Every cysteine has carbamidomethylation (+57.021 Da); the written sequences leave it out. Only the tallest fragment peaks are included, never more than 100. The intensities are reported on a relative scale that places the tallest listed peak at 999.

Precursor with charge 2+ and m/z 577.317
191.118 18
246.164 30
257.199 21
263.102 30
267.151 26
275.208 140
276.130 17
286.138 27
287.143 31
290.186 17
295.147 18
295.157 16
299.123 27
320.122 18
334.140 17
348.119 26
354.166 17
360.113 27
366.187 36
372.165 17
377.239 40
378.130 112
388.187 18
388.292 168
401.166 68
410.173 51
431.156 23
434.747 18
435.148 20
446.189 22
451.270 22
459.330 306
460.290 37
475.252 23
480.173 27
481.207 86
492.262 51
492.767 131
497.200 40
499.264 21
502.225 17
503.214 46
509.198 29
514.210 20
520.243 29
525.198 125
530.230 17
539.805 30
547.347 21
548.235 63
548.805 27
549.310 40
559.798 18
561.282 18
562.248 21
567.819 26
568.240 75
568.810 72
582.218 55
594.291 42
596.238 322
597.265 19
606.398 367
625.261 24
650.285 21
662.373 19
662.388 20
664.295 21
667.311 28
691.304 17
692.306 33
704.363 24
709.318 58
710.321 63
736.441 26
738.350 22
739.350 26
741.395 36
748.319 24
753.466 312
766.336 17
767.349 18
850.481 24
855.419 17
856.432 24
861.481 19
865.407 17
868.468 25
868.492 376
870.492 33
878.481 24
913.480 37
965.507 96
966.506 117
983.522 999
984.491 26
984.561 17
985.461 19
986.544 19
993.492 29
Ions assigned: y2 at 275.208; y3 at 388.292; y4 at 459.330; y5 at 606.398; y6 at 753.466; y6++ at 377.239; y7 at 868.492; y7++ at 434.747; y8 at 983.522; y8++ at 492.262; y9++ at 548.805; b3 at 286.138; b4 at 401.166; b5 at 548.235; b7 at 766.336; y2-H2O at 257.199; y6-NH3 at 736.441; y7-H2O at 850.481; y8-H2O at 965.507; y9-H2O++ at 539.805; b5-H2O at 530.230; a5 at 520.243; a7 at 738.350; internal-DF at 263.102; internal-DDF at 378.130; internal-DFF at 410.173; internal-FALK at 460.290; internal-DFFA at 481.207; internal-DDFF at 525.198; y8-H2O iso1 at 966.506
Putative IDs:
1. GIDDFFALKK 0.99
Formula: C55H84N12O15
Matched intensity: 62%
Bonds covered: 8 of 9
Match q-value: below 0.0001
Observed mass: 1152.619 Da
Order taken from the database: none

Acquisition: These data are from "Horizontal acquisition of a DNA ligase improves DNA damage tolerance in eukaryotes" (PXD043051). Source species: Adineta vaga. Conditions of this sample: material: whole animal soluble protein extract. Proteins were cut into peptides with trypsin. Instrument of acquisition: timsTOF Pro.